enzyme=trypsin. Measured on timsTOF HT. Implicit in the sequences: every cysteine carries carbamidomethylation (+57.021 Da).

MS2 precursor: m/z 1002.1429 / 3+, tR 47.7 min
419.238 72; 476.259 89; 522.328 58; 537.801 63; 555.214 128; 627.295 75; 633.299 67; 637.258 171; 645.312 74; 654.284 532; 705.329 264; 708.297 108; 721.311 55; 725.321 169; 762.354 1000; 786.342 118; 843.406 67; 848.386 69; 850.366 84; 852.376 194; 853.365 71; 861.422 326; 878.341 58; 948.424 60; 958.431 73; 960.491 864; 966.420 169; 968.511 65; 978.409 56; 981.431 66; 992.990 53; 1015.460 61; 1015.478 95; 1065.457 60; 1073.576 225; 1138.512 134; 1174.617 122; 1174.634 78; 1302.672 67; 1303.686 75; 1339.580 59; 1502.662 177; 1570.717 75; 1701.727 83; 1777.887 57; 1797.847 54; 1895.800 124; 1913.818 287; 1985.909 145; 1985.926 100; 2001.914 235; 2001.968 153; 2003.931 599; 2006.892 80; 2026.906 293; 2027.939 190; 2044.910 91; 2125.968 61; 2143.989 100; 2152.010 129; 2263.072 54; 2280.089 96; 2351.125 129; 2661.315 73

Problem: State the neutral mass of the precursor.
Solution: 3003.407 Da, from (m/z − 1.00728) × 3.

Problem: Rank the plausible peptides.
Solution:
* DNNPNVAQQETQYAEQTIVVGNDGPFR 99%

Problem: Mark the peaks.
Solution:
y3	419.238
y4	476.259
b5	555.214
b6-17	637.258
b6	654.284
y6	705.329
b7-17	708.297
b7	725.321
y7	762.354
y8-18	843.406
b8	853.365
y8	861.422
y9	960.491
b9	981.431
y10	1073.576
y11	1174.617
y12	1302.672
y12 M+1	1303.686
b12	1339.580
b13	1502.662
b17-18	1913.818
b18-18	2026.906
b18	2044.910
b19-18	2125.968
b19	2143.989
y19	2152.010
y20-17	2263.072
y20	2280.089
y21	2351.125
y24	2661.315

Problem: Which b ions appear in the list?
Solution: b5, b6, b7, b8, b9, b12, b13, b18 and b19.

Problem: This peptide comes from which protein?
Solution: T9SS C-terminal target domain-containing protein (D1632_17445, A0A3M7L9E5), residues 540 to 566 (not unique: other genes encoding it, 1).

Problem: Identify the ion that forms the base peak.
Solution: The peak at m/z 762.354 is assigned to y7, which represents the last 7 residues (GNDGPFR), charge 1+.